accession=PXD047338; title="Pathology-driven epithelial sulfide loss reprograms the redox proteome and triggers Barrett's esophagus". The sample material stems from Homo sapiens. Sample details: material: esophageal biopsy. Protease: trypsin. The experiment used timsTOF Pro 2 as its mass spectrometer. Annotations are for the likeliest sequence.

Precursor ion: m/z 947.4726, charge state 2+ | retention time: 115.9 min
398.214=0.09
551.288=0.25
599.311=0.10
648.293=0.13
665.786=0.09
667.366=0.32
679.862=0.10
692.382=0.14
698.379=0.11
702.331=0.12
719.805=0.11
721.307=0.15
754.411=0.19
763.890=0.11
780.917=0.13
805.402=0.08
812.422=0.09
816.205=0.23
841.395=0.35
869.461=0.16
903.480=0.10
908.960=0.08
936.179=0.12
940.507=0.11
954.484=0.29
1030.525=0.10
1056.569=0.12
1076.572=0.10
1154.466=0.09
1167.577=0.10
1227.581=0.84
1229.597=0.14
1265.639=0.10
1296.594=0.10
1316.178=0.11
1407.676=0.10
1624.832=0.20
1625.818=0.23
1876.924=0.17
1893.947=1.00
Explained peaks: 841.395 y7+; 954.484 y8+ +L; 1227.581 y10+ +SW; 763.890 y13++ +SLV; 812.422 y14++ +P; 667.366 b7+; 754.411 b8+ +S; 940.507 b9+ +W; 551.288 b6-NH3+
Putative peptide: GVNPSLVSWLTTM(ox)M(ox)GLR
How sure: 0.90
Mods: oxidation on M13 and oxidation on M14
Elemental formula: C82H136N22O25S2
Precursor error: -9.6 ppm
Explained intensity: 35%
Bonds covered: 6 of 16
Protein match: Large proline-rich protein BAG6 (BAG6, P46379)
Residues the ladder does not order: G1-N3, S5-V7, T11-R17